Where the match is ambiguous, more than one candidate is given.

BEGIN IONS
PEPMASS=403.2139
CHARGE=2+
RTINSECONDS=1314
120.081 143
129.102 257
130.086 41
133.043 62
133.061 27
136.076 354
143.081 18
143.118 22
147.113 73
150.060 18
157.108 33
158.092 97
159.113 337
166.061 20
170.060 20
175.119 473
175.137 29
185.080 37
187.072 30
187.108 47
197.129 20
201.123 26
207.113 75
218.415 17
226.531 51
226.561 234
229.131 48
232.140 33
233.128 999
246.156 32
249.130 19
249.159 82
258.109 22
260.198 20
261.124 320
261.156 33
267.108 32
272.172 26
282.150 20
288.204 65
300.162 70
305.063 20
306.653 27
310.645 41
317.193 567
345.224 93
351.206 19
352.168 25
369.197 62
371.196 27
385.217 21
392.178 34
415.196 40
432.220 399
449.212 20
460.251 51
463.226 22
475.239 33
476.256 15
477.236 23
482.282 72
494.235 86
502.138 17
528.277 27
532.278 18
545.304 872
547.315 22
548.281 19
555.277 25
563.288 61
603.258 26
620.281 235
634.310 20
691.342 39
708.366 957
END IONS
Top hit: PYIDAAR
Probability correct: 99%
Could also be: none close
PTMs: none
Share of listed intensity explained: 64%
Cleavages seen: 6 of 6
From protein: ABC transporter permease (CBS1_04830, A0ABX5QRX3)
Position in protein: 713-719
Stretches of unproven order: none
Ion assignments:
- a2+, 233.128
- y6+, 708.366
- y5+, 545.304
- y3+, 317.193
- y1+, 175.119
- y4+, 432.220
- imm. Y, 136.076
- b2+, 261.124
- y1-NH3+, 158.092
- y2-NH3+, 229.131
- y4-NH3+, 415.196
- y6-NH3+, 691.342
- int YID, 392.178
- y1-H2O+, 157.108
- y2+, 246.156
- int DA, 187.072
- y5-NH3+, 528.277
- int DAA, 258.109
- int AA, 143.081

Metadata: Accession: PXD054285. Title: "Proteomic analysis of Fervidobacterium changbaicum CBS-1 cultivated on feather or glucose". The analysed material came from Fervidobacterium changbaicum. The peptides result from digestion with trypsin. Measurements were performed with Orbitrap Exploris 480 as the instrument.